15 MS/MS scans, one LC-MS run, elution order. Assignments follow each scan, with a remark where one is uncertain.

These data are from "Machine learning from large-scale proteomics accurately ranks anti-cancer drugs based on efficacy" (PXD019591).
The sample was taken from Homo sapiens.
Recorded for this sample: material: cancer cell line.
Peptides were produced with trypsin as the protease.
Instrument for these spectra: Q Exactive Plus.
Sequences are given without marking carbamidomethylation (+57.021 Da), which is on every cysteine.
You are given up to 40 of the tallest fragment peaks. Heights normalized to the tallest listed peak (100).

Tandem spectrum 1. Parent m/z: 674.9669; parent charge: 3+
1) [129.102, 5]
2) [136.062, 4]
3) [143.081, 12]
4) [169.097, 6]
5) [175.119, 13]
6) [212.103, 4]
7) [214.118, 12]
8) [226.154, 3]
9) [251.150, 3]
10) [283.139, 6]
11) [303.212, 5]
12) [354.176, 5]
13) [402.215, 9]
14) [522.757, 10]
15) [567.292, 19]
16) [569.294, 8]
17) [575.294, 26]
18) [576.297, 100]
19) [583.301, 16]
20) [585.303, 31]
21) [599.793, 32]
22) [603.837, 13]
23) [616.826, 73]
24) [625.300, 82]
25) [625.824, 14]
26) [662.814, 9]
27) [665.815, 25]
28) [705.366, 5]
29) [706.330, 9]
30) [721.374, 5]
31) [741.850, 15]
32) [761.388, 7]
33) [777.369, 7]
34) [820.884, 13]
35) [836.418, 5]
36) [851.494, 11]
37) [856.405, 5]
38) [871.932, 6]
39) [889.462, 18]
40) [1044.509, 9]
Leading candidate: AAAASAASGS[Phospho]PGPGEGSAGGEKR
Certainty: 95%
Share of listed intensity explained: 25%
Cleavages seen: 7 of 22
Species: Homo sapiens
Identified fragments: 175.119 is y1 +R | 303.212 is y2 +K | 761.388 is y8 | 1044.509 is y11 +PGE | 522.757 is y11^2 | 599.793 is y13^2 +PG | 143.081 is b2 +AA | 214.118 is b3 +A | 662.814 is y15-H3PO4^2 | 706.330 is y16-H3PO4^2 | 741.850 is y17-H3PO4^2 | 777.369 is y18-H3PO4^2 | 820.884 is y19-H3PO4^2 | 856.405 is y20-H3PO4^2 | 354.176 is b5-H2O | 212.103 is internal GPG

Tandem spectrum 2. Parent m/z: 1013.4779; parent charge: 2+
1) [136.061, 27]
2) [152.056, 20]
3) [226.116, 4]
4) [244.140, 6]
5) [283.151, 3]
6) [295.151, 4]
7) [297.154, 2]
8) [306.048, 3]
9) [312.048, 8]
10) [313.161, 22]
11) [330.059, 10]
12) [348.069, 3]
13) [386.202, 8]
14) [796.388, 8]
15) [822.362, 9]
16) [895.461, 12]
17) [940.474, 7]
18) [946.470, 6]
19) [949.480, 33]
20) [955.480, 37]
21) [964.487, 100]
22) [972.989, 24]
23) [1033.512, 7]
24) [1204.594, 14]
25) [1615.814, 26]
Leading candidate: RSS[Phospho]PSARPPDVPGQQPQAA
Certainty: 90%
Share of listed intensity explained: 54%
Cleavages seen: 6 of 18
Species: Homo sapiens
Identified fragments: 386.202 is y4 | 796.388 is y8 | 895.461 is y9 +V | 1204.594 is y12 +PPD | 1615.814 is y16 | 244.140 is b2 +RS | 822.362 is b7 | 313.161 is b3-H3PO4 | 1033.512 is b10-H3PO4 | 964.487 is precursor-H3PO4^2 | 226.116 is internal QP | 297.154 is internal PQA

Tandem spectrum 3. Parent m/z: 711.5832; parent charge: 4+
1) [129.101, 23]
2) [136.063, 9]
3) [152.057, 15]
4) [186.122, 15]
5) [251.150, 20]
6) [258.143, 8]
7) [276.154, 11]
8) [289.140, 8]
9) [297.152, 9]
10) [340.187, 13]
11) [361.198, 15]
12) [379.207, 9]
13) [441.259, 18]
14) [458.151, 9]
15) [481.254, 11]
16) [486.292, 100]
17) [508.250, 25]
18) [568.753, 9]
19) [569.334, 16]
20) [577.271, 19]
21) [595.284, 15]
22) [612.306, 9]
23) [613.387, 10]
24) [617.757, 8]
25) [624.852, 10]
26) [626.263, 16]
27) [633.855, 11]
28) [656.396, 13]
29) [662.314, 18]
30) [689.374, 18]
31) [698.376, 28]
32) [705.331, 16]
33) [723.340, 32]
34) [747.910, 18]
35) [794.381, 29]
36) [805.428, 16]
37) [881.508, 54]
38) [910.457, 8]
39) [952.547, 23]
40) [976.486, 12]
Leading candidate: HLQESQAGS[Phospho]DTDVEEGKAPQAVPLEK
Certainty: 85%
Lower-ranked matches: HLQESQAGSDT[Phospho]DVEEGKAPQAVPLEK 10%
Too few site-determining ions to place the modification firmly.
Share of listed intensity explained: 85%
Cleavages seen: 16 of 25
Species: Homo sapiens
Identified fragments (first sequence): 276.154 is y2 +EK | 486.292 is y4 +PL | 656.396 is y6 +AV | 881.508 is y8 +PQ | 441.259 is y8^2 | 952.547 is y9 +A | 569.334 is y11^2 +GK | 633.855 is y12^2 +E | 698.376 is y13^2 +E | 747.910 is y14^2 +V | 805.428 is y15^2 +D | 251.150 is b2 +HL | 379.207 is b3 +Q | 508.250 is b4 +E | 595.284 is b5 +S | 723.340 is b6 +Q | 794.381 is b7 +A | 129.101 is y1-H2O | 258.143 is y2-H2O | 624.852 is y12-H2O^2 | 689.374 is y13-H2O^2 | 976.486 is y19-H3PO4^2 | 361.198 is b3-H2O | 577.271 is b5-H2O | 289.140 is b5-H2O^2 | 705.331 is b6-H2O | 568.753 is b11-H3PO4^2 | 626.263 is b12-H3PO4^2 | 186.122 is internal GK | 340.187 is internal PLE

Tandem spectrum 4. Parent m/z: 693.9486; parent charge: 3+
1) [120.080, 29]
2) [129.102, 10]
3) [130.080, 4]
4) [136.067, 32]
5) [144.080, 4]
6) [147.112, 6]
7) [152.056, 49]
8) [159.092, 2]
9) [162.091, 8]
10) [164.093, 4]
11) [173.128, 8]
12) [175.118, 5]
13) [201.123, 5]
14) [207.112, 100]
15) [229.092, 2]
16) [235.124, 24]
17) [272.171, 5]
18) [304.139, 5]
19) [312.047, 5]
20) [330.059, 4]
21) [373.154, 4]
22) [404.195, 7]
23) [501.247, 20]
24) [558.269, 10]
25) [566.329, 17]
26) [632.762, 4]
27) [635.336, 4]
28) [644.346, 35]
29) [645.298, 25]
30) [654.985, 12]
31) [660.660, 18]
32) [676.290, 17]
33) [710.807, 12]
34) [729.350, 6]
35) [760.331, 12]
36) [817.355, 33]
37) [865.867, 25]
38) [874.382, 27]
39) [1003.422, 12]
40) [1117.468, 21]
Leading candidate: SFNGGVS[Phospho]PHNWGDSGPPCK
Certainty: 99%
Share of listed intensity explained: 55%
Cleavages seen: 10 of 18
Species: Homo sapiens
Identified fragments: 147.112 is y1 +K | 404.195 is y3 +PC | 501.247 is y4 +P | 558.269 is y5 +G | 645.298 is y6 +S | 760.331 is y7 +D | 817.355 is y8 +G | 1003.422 is y9 +W | 1117.468 is y10 +N | 676.290 is y12^2 +PH | 129.102 is y1-H2O | 710.807 is y13-H3PO4^2 | 874.382 is y17-H3PO4^2 | 207.112 is a2 | 229.092 is internal NGG | 120.080 is imm. F | 159.092 is imm. W

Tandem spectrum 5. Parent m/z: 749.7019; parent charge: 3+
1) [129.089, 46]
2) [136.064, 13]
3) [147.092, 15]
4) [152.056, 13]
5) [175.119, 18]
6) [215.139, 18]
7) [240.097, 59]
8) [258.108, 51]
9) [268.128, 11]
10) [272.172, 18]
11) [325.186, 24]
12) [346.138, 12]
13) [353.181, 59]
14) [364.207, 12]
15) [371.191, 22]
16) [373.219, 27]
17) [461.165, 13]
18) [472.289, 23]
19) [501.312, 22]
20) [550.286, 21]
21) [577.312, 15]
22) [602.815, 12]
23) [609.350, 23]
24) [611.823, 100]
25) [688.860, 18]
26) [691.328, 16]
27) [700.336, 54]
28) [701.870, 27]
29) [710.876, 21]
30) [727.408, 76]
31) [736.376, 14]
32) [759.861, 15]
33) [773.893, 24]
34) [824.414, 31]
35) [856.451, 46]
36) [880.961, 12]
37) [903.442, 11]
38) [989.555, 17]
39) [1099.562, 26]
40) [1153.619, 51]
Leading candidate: EQLLTGSPTS[Phospho]PTVEPEKPTR
Certainty: 98%
Share of listed intensity explained: 55%
Cleavages seen: 9 of 19
Species: Homo sapiens
Identified fragments: 175.119 is y1 +R | 373.219 is y3 +PT | 501.312 is y4 +K | 727.408 is y6 +PE | 364.207 is y6^2 | 856.451 is y7 +E | 1153.619 is y10 +PTV | 577.312 is y10^2 | 759.861 is y13^2 +PTS[Phospho] | 258.108 is b2 +EQ | 371.191 is b3 +L | 611.823 is y11-H3PO4^2 | 710.876 is y13-H3PO4^2 | 240.097 is b2-H2O | 353.181 is b3-H2O | 215.139 is internal LT

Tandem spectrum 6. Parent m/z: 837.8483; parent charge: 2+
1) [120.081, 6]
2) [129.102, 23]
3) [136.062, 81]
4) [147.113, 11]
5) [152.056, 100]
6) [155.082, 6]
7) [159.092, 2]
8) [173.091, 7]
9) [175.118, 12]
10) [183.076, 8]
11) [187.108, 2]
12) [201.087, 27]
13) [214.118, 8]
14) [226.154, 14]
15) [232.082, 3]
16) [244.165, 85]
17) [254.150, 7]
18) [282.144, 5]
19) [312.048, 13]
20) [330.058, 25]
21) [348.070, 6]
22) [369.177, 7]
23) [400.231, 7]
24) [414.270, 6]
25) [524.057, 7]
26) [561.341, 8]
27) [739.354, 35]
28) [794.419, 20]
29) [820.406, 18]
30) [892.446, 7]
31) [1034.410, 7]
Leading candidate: EAVNS[Phospho]DSDSEFGIPK
Certainty: 50%
Lower-ranked matches: EAVNSDS[Phospho]DSEFGIPK 30%; EAVNSDSDS[Phospho]EFGIPK 5%
Too few site-determining ions to place the modification firmly.
Species: Homo sapiens
Identified fragments (first sequence): 147.113 is y1 +K | 244.165 is y2 +P | 414.270 is y4 +GI | 561.341 is y5 +F | 892.446 is y8 +DSE | 201.087 is b2 +EA | 129.102 is y1-H2O | 226.154 is y2-H2O | 183.076 is b2-H2O | 282.144 is b3-H2O | 173.091 is a2 | 120.081 is imm. F

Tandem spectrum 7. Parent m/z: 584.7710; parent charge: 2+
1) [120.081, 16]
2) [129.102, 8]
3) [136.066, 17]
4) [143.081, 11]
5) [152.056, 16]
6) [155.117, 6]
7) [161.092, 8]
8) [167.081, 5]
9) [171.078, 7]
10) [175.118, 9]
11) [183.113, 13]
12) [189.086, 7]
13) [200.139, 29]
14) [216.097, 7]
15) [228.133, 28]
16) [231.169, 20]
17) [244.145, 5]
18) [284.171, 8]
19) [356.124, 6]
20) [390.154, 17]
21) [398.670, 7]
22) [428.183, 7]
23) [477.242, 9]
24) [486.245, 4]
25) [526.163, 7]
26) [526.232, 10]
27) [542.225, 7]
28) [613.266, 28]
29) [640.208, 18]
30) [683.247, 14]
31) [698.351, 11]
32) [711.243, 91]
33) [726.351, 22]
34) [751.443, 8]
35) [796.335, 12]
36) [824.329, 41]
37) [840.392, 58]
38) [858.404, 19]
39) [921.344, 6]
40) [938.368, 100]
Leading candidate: SRS[Phospho]DNALNLV
Certainty: 80%
Lower-ranked matches: S[Phospho]RSDNALNLV 15%
Too few site-determining ions to place the modification firmly.
Species: Homo sapiens
Identified fragments (first sequence): 231.169 is y2 +LV | 244.145 is b2 +SR | 526.163 is b4 +S[Phospho]D | 640.208 is b5 +N | 711.243 is b6 +A | 356.124 is b6^2 | 824.329 is b7 +L | 938.368 is b8 +N | 526.232 is b9^2 +L | 428.183 is b4-H3PO4 | 542.225 is b5-H3PO4 | 613.266 is b6-H3PO4 | 726.351 is b7-H3PO4 | 840.392 is b8-H3PO4 | 921.344 is b8-NH3 | 477.242 is b9-H3PO4^2 | 683.247 is a6 | 796.335 is a7 | 200.139 is internal LN-CO | 228.133 is internal LN

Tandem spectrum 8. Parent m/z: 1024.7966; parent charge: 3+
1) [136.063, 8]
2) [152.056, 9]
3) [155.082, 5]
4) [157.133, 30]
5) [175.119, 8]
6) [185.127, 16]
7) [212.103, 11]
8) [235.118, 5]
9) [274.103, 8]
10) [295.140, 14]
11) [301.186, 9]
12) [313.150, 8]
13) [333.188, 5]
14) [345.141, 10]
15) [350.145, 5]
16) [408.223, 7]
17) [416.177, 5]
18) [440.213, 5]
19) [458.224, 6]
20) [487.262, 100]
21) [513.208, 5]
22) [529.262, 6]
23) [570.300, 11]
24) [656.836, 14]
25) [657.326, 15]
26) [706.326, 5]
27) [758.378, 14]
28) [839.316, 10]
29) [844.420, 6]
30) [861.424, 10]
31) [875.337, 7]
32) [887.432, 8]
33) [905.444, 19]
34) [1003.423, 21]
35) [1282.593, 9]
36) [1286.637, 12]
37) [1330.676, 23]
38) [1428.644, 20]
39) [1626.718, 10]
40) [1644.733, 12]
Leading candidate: AISDAAQLPHDYCTTPGGTLFSTT[Phospho]PGGTR
Certainty: 80%
Lower-ranked matches: AISDAAQLPHDYCTTPGGTLFS[Phospho]TTPGGTR 5%
Too few site-determining ions to place the modification firmly.
Species: Homo sapiens
Identified fragments (first sequence): 175.119 is y1 +R | 333.188 is y3 +GT | 487.262 is y5 +PG | 1003.423 is y9 | 1428.644 is y14 | 185.127 is b2 +AI | 458.224 is b5 +SDA | 529.262 is b6 +A | 657.326 is b7 +Q | 1282.593 is b12 | 1644.733 is b15 +CTT | 570.300 is y6-H3PO4 | 758.378 is y8-H3PO4 | 905.444 is y9-H3PO4 | 1330.676 is y14-H3PO4 | 440.213 is b5-H2O | 1626.718 is b15-H2O | 157.133 is a2 | 155.082 is internal PG | 212.103 is internal PGG | 235.118 is internal PH | 274.103 is internal SDA | 313.150 is internal TPGG | 345.141 is internal SDAA | 350.145 is internal PHD | 513.208 is internal PHDY

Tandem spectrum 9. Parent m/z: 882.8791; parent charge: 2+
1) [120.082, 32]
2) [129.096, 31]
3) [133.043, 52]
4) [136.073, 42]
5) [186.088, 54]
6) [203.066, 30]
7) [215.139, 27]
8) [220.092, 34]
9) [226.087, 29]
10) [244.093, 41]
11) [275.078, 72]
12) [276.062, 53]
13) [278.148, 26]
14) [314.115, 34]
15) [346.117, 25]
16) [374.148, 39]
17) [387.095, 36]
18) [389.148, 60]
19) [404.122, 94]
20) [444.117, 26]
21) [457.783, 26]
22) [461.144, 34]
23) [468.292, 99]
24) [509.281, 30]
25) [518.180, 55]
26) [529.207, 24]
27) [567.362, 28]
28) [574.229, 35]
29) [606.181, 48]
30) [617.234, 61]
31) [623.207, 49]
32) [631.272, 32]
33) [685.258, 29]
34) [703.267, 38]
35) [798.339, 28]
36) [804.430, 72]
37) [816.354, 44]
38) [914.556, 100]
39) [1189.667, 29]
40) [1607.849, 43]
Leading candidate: GQCDLELINVCNENS
Certainty: 99%
Share of listed intensity explained: 41%
Cleavages seen: 8 of 14
Species: Homo sapiens
Identified fragments: 220.092 is y2 +NS | 623.207 is y5 +CNE | 186.088 is b2 +GQ | 346.117 is b3 +C | 461.144 is b4 +D | 574.229 is b5 +L | 703.267 is b6 +E | 816.354 is b7 +L | 203.066 is y2-NH3 | 606.181 is y5-NH3 | 444.117 is b4-NH3 | 685.258 is b6-H2O | 798.339 is b7-H2O | 374.148 is internal NVC | 389.148 is internal CDL | 404.122 is internal QCD | 133.043 is imm. C(cam)

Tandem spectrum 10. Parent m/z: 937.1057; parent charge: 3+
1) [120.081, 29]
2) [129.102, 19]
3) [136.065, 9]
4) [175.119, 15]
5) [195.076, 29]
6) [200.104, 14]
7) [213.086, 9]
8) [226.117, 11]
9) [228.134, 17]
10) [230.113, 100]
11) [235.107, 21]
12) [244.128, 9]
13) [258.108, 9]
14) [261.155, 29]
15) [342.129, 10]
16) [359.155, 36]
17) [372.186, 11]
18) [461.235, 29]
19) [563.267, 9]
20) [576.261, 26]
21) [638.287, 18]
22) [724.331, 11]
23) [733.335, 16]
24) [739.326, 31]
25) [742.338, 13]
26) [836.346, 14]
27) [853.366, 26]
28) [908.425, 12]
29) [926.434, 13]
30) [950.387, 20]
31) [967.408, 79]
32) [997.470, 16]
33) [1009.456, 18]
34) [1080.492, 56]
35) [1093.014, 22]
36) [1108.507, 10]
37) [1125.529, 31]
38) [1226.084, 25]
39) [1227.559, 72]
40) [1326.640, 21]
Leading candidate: TQEPTQQ[Deamidated]HFSVAQVFLNNYDAENK
Certainty: 35%
Lower-ranked matches: TQEPTQ[Deamidated]QHFSVAQVFLNNYDAENK 30%; TQEPTQQHFSVAQ[Deamidated]VFLNNYDAENK 20%
Too few site-determining ions to place the modification firmly.
Species: Homo sapiens
Identified fragments (first sequence): 261.155 is y2 +NK | 461.235 is y4 +AE | 576.261 is y5 +D | 739.326 is y6 +Y | 853.366 is y7 +N | 967.408 is y8 +N | 1080.492 is y9 +L | 1227.559 is y10 +F | 1326.640 is y11 +V | 1226.084 is y21^2 | 230.113 is b2 +TQ | 359.155 is b3 +E | 742.338 is b13^2 | 129.102 is y1-H2O | 244.128 is y2-NH3 | 372.186 is y3-H2O | 836.346 is y7-NH3 | 950.387 is y8-NH3 | 213.086 is b2-NH3 | 342.129 is b3-NH3 | 733.335 is b13-H2O^2 | 200.104 is internal AQ | 228.134 is internal QV | 235.107 is internal FS | 258.108 is internal QE | 120.081 is imm. F

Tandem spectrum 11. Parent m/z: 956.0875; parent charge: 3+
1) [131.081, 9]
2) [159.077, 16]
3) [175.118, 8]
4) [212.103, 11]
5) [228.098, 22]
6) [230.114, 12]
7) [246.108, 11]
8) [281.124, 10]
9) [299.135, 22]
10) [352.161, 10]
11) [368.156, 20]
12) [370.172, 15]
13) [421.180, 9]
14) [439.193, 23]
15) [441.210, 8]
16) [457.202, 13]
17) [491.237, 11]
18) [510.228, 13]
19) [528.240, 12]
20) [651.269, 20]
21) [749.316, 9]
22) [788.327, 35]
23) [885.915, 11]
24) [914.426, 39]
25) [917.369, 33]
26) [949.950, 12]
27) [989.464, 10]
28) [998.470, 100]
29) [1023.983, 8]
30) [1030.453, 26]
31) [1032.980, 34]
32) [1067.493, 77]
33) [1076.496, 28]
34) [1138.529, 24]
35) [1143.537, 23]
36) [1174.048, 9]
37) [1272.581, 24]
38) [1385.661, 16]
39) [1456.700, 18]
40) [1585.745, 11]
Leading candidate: SASASAAASS[Phospho]PAGGGAEALELLEHCGVCR
Certainty: 95%
Share of listed intensity explained: 71%
Cleavages seen: 17 of 28
Species: Homo sapiens
Identified fragments: 175.118 is y1 +R | 491.237 is y4 +GVC | 651.269 is y5 +C | 788.327 is y6 +H | 917.369 is y7 +E | 1030.453 is y8 +L | 1143.537 is y9 +L | 1272.581 is y10 +E | 1385.661 is y11 +L | 1456.700 is y12 +A | 1585.745 is y13 +E | 885.915 is y16^2 +GGA | 914.426 is y17^2 +G | 949.950 is y18^2 +A | 998.470 is y19^2 +P | 159.077 is b2 +SA | 246.108 is b3 +S | 989.464 is y19-H2O^2 | 1032.980 is y20-H3PO4^2 | 1076.496 is y21-H3PO4^2 | 228.098 is b3-H2O | 299.135 is b4-H2O | 457.202 is b6-H2O | 528.240 is b7-H2O | 131.081 is a2 | 212.103 is internal ASA-H2O | 230.114 is internal ASA

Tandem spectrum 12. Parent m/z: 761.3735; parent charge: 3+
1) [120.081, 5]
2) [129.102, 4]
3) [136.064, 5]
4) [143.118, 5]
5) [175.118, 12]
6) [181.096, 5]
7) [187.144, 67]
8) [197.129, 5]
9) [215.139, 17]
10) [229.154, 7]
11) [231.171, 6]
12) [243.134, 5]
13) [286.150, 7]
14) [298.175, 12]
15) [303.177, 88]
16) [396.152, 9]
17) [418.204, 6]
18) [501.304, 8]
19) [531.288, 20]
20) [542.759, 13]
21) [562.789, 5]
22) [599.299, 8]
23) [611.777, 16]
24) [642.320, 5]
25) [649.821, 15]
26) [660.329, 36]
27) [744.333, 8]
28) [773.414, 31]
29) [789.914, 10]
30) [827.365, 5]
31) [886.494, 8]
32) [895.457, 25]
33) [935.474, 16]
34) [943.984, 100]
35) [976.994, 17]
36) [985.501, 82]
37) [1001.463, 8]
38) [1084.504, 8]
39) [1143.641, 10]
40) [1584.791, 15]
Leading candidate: TIT[Phospho]PPDRYDSLGLLELDQR
Certainty: 99%
Share of listed intensity explained: 80%
Cleavages seen: 11 of 18
Species: Homo sapiens
Identified fragments: 175.118 is y1 +R | 303.177 is y2 +Q | 418.204 is y3 +D | 531.288 is y4 +L | 660.329 is y5 +E | 773.414 is y6 +L | 886.494 is y7 +L | 1143.641 is y10 +SLG | 895.457 is y15^2 | 943.984 is y16^2 +P | 215.139 is b2 +TI | 396.152 is b3 +T[Phospho] | 286.150 is y2-NH3 | 642.320 is y5-H2O | 935.474 is y16-NH3^2 | 985.501 is y17-H3PO4^2 | 197.129 is b2-H2O | 298.175 is b3-H3PO4 | 649.821 is b12-H3PO4^2 | 187.144 is a2 | 243.134 is internal LE | 744.333 is internal PPDRYD

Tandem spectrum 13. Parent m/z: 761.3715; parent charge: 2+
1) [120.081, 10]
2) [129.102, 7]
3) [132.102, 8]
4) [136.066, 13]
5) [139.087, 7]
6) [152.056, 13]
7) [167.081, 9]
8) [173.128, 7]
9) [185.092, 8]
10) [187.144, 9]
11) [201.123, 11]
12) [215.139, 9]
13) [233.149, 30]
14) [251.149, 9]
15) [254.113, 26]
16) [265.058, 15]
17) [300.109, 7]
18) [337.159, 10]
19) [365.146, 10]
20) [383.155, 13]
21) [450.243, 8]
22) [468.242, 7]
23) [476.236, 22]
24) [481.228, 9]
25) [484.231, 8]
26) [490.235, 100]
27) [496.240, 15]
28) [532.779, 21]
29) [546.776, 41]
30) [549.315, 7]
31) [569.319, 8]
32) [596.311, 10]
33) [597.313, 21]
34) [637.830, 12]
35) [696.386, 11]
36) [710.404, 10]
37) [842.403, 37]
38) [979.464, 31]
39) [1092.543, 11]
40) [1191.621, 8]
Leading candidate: S[Phospho]PSELFAQHIVTI
Certainty: 95%
Share of listed intensity explained: 69%
Cleavages seen: 3 of 12
Species: Homo sapiens
Identified fragments: 132.102 is y1 +I | 233.149 is y2 +T | 265.058 is b2 +S[Phospho]P | 215.139 is y2-H2O | 167.081 is b2-H3PO4 | 254.113 is b3-H3PO4 | 383.155 is b4-H3PO4 | 496.240 is b5-H3PO4 | 842.403 is b8-H3PO4 | 979.464 is b9-H3PO4 | 490.235 is b9-H3PO4^2 | 1092.543 is b10-H3PO4 | 546.776 is b10-H3PO4^2 | 1191.621 is b11-H3PO4 | 596.311 is b11-H3PO4^2 | 173.128 is internal VT-CO | 185.092 is internal PS | 201.123 is internal VT | 251.149 is internal HI | 337.159 is internal AQH | 450.243 is internal AQHI | 484.231 is internal FAQH | 120.081 is imm. F

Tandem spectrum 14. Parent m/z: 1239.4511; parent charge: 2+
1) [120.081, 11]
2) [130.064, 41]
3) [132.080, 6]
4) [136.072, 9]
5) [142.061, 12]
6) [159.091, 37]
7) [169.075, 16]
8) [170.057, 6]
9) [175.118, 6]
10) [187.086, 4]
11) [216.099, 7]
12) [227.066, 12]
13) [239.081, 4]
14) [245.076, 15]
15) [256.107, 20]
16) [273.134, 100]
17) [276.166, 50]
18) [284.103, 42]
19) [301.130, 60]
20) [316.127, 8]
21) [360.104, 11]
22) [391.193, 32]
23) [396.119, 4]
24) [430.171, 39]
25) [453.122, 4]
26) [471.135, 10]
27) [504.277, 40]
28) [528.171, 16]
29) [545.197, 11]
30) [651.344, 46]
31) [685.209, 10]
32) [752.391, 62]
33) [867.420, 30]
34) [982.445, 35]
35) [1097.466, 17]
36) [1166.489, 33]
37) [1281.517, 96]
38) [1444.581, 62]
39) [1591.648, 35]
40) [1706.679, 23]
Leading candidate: NWEDEDFYDS[Phospho]DDDTFLDRT
Certainty: 99%
Share of listed intensity explained: 85%
Cleavages seen: 11 of 18
Species: Homo sapiens
Identified fragments: 276.166 is y2 +RT | 391.193 is y3 +D | 504.277 is y4 +L | 651.344 is y5 +F | 752.391 is y6 +T | 867.420 is y7 +D | 982.445 is y8 +D | 1097.466 is y9 +D | 301.130 is b2 +NW | 430.171 is b3 +E | 545.197 is b4 +D | 1166.489 is y10-H3PO4 | 1281.517 is y11-H3PO4 | 1444.581 is y12-H3PO4 | 1591.648 is y13-H3PO4 | 1706.679 is y14-H3PO4 | 284.103 is b2-NH3 | 528.171 is b4-NH3 | 273.134 is a2 | 227.066 is internal ED-H2O | 245.076 is internal ED | 316.127 is internal WE | 360.104 is internal DED | 120.081 is imm. F | 159.091 is imm. W

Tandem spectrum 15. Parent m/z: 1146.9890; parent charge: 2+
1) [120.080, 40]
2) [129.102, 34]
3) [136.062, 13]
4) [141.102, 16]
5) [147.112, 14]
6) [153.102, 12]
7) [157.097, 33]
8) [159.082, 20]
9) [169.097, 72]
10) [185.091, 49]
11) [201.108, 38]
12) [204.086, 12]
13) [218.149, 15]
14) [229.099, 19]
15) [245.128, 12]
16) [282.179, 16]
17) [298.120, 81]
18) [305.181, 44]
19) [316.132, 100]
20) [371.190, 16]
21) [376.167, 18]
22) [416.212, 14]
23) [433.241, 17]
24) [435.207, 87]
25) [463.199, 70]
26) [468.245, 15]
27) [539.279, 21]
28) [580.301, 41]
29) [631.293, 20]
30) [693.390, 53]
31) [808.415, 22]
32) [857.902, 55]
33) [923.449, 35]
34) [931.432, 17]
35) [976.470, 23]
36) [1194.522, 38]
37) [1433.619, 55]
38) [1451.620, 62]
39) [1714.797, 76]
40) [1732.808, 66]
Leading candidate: SPMFPALGEASS[Phospho]DDDLFQSAK
Certainty: 55%
Lower-ranked matches: SPMFPALGEAS[Phospho]SDDDLFQSAK 45%
Too few site-determining ions to place the modification firmly.
Identified fragments (first sequence): 147.112 is y1 +K | 218.149 is y2 +A | 305.181 is y3 +S | 433.241 is y4 +Q | 580.301 is y5 +F | 693.390 is y6 +L | 808.415 is y7 +D | 923.449 is y8 +D | 185.091 is b2 +SP | 316.132 is b3 +M | 463.199 is b4 +F | 631.293 is b6 +PA | 129.102 is y1-H2O | 416.212 is y4-NH3 | 1194.522 is y11-H3PO4 | 1451.620 is y14-H3PO4 | 1732.808 is y17-H3PO4 | 298.120 is b3-H2O | 157.097 is a2 | 435.207 is a4 | 141.102 is internal PA-CO | 169.097 is internal PA | 229.099 is internal PM | 245.128 is internal FP | 282.179 is internal PAL | 371.190 is internal ALGE | 376.167 is internal PMF | 468.245 is internal PALGE | 539.279 is internal PALGEA | 120.080 is imm. F